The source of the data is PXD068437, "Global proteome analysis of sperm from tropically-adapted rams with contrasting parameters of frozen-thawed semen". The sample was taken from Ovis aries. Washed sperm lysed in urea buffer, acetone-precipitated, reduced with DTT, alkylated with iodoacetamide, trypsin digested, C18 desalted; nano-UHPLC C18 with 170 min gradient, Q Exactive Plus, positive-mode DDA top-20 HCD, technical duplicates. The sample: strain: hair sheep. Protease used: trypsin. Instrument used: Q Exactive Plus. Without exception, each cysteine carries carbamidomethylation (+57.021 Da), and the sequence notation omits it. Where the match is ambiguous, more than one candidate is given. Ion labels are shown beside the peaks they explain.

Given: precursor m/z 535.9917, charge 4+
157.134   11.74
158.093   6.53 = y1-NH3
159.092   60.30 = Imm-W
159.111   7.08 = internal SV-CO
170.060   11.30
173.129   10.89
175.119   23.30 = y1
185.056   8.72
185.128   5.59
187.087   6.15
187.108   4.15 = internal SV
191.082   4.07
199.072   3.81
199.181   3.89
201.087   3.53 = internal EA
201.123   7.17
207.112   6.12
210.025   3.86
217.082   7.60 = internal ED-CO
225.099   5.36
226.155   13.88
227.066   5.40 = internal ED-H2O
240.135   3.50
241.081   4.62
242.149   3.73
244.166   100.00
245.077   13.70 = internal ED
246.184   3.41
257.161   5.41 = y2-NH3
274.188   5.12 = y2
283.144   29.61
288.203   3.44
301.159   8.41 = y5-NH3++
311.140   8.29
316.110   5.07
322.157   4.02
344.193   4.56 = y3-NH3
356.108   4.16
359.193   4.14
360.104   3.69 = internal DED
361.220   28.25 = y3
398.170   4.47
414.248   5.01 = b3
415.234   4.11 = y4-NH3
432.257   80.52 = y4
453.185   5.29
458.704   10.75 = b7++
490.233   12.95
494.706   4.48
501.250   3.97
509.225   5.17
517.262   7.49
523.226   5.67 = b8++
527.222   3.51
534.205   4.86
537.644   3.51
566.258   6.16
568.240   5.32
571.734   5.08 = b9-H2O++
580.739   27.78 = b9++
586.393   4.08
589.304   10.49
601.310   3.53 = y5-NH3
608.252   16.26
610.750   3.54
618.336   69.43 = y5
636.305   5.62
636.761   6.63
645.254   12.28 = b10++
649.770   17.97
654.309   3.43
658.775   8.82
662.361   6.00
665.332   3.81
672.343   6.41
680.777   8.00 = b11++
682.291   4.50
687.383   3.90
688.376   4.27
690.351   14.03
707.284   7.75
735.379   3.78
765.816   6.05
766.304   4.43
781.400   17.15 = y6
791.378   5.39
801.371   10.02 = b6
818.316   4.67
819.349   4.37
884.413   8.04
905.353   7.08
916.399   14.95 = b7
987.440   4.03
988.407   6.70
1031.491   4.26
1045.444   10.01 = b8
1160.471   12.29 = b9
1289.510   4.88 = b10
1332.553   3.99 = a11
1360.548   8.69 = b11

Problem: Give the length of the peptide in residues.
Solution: The peptide has 17 residues.

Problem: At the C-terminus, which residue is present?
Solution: R (arginine).

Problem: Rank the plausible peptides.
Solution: KREEEEDEDEAYWASVR (prob. 99%)
Likely co-fragmented peptide: YFSFHHSHGDTMTVMDPK [z=4] - y2 (244.17), b2 (311.14), y3 (359.19), b3 (398.17), y4 (490.23), y5 (589.30), y6 (690.35)